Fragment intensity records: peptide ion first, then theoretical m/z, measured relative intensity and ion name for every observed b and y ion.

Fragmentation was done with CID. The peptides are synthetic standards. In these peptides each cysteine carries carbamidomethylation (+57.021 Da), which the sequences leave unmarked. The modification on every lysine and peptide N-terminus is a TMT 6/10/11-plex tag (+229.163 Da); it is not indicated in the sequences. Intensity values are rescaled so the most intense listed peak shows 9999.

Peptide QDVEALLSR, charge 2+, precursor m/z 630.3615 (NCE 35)
mz 262.1510 int 300 annotation y(2)
mz 358.2288 int 2300 annotation b(1)
mz 375.2350 int 600 annotation y(3)
mz 473.2557 int 9999 annotation b(2)
mz 488.3191 int 500 annotation y(4)
mz 559.3562 int 6098 annotation y(5)
mz 572.3242 int 1600 annotation b(3)
mz 688.3988 int 1300 annotation y(6)
mz 701.3668 int 5497 annotation b(4)
mz 772.4039 int 3899 annotation b(5)
mz 787.4672 int 8998 annotation y(7)
mz 885.4879 int 5000 annotation b(6)
mz 902.4942 int 3100 annotation y(8)
mz 998.5720 int 2400 annotation b(7)
mz 1085.6040 int 1500 annotation b(8)

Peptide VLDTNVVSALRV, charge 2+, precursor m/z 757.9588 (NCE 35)
mz 329.2386 int 2325 annotation b(1)
mz 387.2714 int 233 annotation y(3)
mz 442.3227 int 1628 annotation b(2)
mz 458.3085 int 233 annotation y(4)
mz 545.3406 int 930 annotation y(5)
mz 557.3496 int 9999 annotation b(3)
mz 644.4090 int 1163 annotation y(6)
mz 658.3973 int 698 annotation b(4)
mz 699.4193 int 6279 annotation b(11)(2+)
mz 743.4774 int 698 annotation y(7)
mz 772.4402 int 1860 annotation b(5)
mz 857.5203 int 698 annotation y(8)
mz 871.5087 int 2093 annotation b(6)
mz 958.5680 int 9765 annotation y(9)
mz 970.5771 int 1395 annotation b(7)
mz 1057.6091 int 698 annotation b(8)
mz 1073.5950 int 1860 annotation y(10)
mz 1128.6462 int 698 annotation b(9)
mz 1186.6790 int 3022 annotation y(11)
mz 1241.7302 int 465 annotation b(10)

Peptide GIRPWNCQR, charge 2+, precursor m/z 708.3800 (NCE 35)
mz 287.1917 int 860 annotation b(1)
mz 289.1292 int 323 annotation y(4)(2+)
mz 303.1775 int 538 annotation y(2)
mz 327.2184 int 430 annotation b(4)(2+)
mz 400.2757 int 1720 annotation b(2)
mz 430.6952 int 323 annotation y(6)(2+)
mz 463.2082 int 968 annotation y(3)
mz 477.2796 int 860 annotation b(6)(2+)
mz 508.7458 int 752 annotation y(7)(2+)
mz 556.3768 int 5483 annotation b(3)
mz 557.2949 int 1936 annotation b(7)(2+)
mz 565.2878 int 538 annotation y(8)(2+)
mz 577.2511 int 430 annotation y(4)
mz 621.3242 int 5268 annotation b(8)(2+)
mz 763.3304 int 107 annotation y(5)
mz 839.5089 int 538 annotation b(5)
mz 860.3832 int 9999 annotation y(6)
mz 953.5519 int 1075 annotation b(6)
mz 1016.4843 int 107 annotation y(7)
mz 1113.5825 int 538 annotation b(7)
mz 1241.6411 int 4946 annotation b(8)

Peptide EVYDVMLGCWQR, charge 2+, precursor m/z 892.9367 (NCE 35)
mz 359.2128 int 2700 annotation b(1)
mz 458.2812 int 1899 annotation b(2)
mz 475.7204 int 1100 annotation y(7)(2+)
mz 489.2568 int 400 annotation y(3)
mz 621.3445 int 900 annotation b(3)
mz 649.2875 int 500 annotation y(4)
mz 664.2997 int 500 annotation y(10)(2+)
mz 706.3090 int 1899 annotation y(5)
mz 736.3715 int 9999 annotation b(4)
mz 819.3930 int 1300 annotation y(6)
mz 835.4399 int 3000 annotation b(5)
mz 950.4335 int 2300 annotation y(7)
mz 966.4804 int 3100 annotation b(6)
mz 1049.5020 int 8197 annotation y(8)
mz 1079.5645 int 1999 annotation b(7)
mz 1136.5859 int 1100 annotation b(8)
mz 1164.5288 int 1500 annotation y(9)
mz 1296.6166 int 800 annotation b(9)
mz 1327.5922 int 2400 annotation y(10)
mz 1426.6606 int 1400 annotation y(11)
mz 1482.6959 int 300 annotation b(10)
mz 1610.7544 int 500 annotation b(11)